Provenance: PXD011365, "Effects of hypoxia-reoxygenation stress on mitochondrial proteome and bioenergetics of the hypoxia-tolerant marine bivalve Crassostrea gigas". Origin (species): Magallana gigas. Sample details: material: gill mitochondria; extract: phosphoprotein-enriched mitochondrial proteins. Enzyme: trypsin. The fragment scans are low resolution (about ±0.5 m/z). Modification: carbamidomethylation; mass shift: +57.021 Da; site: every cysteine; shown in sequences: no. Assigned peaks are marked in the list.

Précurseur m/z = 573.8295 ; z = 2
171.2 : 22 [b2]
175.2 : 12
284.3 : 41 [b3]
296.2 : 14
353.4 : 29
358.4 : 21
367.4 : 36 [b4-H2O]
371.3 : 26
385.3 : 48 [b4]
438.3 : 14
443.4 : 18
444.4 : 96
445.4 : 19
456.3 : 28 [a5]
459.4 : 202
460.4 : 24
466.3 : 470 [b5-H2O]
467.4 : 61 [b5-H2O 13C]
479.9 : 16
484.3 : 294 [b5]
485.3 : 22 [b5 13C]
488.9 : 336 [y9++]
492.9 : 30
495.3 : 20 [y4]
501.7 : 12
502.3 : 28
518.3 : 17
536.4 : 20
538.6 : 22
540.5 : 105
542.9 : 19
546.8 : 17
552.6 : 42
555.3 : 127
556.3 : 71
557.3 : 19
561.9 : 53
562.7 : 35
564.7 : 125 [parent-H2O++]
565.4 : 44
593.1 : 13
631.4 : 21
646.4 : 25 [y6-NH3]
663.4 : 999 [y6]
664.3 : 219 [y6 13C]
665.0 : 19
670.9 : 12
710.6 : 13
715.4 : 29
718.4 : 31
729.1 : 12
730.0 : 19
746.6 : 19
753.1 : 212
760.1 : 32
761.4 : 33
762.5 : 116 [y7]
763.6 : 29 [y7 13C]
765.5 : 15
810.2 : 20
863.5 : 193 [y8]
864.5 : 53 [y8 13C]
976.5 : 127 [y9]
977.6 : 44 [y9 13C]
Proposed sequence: AVITVPASFNK
Probability correct: 0.99
PTMs: none
Formula: C53H87N13O15
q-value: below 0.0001
Precursor neutral mass: 1145.644 Da